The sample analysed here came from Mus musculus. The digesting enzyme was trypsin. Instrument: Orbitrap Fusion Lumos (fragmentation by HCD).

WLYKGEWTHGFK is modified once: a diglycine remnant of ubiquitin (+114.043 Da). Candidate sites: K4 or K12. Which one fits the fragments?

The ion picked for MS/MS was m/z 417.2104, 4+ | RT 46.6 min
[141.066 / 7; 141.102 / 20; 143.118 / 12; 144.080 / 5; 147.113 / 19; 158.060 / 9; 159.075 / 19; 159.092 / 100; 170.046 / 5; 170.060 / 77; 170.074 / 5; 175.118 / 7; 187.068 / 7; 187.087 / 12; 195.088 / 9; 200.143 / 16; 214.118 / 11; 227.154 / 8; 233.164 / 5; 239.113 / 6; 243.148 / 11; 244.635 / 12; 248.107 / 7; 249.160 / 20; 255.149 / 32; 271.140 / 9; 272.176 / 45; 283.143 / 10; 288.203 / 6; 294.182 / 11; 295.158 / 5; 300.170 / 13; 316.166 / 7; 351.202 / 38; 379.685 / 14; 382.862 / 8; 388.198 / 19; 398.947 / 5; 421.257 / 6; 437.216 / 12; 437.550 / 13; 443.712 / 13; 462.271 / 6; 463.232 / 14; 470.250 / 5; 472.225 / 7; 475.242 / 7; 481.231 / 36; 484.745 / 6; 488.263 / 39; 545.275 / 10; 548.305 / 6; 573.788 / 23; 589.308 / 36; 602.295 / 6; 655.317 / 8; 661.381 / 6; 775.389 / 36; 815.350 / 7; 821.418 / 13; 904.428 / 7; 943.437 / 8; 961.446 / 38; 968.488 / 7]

The modification sits at K4, so the peptide is WLYK(+114.04)GEWTHGFK. Compatible with y3 at 351.202, y4 at 488.263 and y8 at 961.446: K4. Not compatible: K12.

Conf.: 0.99
Annotation: 159.092: immonium W; 272.176: a2; 488.263: y4; 351.202: y3; 961.446: y8; 481.231: y8++; 775.389: y6; 589.308: y5; 147.113: y1; 388.198: y6++; 379.685: y6-NH3++; 463.232: b3; 300.170: b2; 443.712: y7-H2O++; 244.635: y4++; 437.216: b6-H2O++; 294.182: y2; 195.088: int. HG; 943.437: y8-H2O; 472.225: y8-H2O++; 904.428: y7; 602.295: y9++; 239.113: int. TH; 295.158: y5++; 470.250: y4-H2O